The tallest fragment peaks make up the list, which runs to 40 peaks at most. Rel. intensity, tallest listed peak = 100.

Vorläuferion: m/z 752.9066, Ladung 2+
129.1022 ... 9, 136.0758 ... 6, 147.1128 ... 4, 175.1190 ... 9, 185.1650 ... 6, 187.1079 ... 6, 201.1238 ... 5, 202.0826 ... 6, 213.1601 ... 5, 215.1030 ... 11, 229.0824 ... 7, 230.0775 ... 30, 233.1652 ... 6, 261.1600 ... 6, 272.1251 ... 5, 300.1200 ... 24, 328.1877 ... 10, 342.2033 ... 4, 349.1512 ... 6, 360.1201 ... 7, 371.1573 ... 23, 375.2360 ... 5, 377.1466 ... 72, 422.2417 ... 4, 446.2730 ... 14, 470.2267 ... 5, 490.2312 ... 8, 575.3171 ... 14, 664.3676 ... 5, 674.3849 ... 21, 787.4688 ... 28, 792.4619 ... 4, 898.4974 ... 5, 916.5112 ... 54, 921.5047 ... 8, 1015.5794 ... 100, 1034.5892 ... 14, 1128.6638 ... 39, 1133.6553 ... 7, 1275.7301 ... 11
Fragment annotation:
  1015.5794 y9
  377.1466 b3
  916.5112 y8
  1128.6638 y10
  230.0775 b2
  787.4688 y7
  674.3849 y6
  575.3171 y5
  446.2730 y4
  1275.7301 y11
  175.1190 y1
  490.2312 b4
  360.1201 b3-NH3
  202.0826 a2
  233.1652 internal FI-CO
  261.1600 internal FI
  349.1512 a3
  185.1650 internal IV-CO
  213.1601 internal IV
  898.4974 y8-H2O
  201.1238 internal SL
  375.2360 y3
  342.2033 internal IVE
Proposed peptides:
  NDFIVELVEASLR (secure)
Modified residues: none
Calculated mass: 1503.7933 Da
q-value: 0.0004
Neutral mass: 1503.799 Da

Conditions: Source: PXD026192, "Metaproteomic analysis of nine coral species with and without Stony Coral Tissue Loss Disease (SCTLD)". Sample conditions: organism: Pseudodiploria strigosa; material: coral nubbin (tissue with skeleton). Cleavage enzyme: trypsin. The spectra were recorded on Orbitrap Fusion Lumos.